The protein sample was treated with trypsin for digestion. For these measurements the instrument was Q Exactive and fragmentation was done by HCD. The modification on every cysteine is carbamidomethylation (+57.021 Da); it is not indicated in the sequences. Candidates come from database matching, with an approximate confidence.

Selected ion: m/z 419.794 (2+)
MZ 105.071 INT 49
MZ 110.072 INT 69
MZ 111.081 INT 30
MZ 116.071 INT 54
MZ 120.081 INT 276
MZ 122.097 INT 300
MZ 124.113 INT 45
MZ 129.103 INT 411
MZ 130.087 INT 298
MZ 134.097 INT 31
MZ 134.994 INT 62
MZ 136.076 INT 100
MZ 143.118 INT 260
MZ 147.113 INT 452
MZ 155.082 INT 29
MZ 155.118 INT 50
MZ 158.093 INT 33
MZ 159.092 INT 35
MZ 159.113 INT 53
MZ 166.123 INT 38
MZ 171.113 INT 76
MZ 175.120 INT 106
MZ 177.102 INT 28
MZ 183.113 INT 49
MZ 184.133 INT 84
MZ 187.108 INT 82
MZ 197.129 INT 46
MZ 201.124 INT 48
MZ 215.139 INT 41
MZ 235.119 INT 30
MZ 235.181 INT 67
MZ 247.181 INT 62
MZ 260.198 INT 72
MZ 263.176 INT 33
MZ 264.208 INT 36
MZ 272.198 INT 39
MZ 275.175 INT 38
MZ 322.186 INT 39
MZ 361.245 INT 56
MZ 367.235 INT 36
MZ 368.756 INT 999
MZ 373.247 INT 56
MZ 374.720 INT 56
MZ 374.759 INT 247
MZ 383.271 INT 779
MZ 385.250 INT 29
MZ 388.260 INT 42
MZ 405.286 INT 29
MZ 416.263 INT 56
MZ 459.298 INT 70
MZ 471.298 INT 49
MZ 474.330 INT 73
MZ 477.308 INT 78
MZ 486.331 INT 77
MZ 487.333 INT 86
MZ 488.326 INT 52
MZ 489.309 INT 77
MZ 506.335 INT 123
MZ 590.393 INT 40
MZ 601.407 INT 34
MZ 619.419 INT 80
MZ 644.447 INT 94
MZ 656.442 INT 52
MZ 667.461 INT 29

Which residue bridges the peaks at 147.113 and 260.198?
Delta = 113.085; match: leucine or isoleucine (L/I) (residue mass 113.084).

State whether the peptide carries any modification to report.
No, none.

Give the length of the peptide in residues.
Its length is 8 residues.

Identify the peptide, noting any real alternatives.
GLLVPVIK
Match confidence: high, 90%

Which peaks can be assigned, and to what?
129.103 y1-H2O, 130.087 y1-NH3, 143.118 a2, 147.113 y1, 171.113 b2, 260.198 y2, 383.271 b4

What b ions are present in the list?
b2 and b4.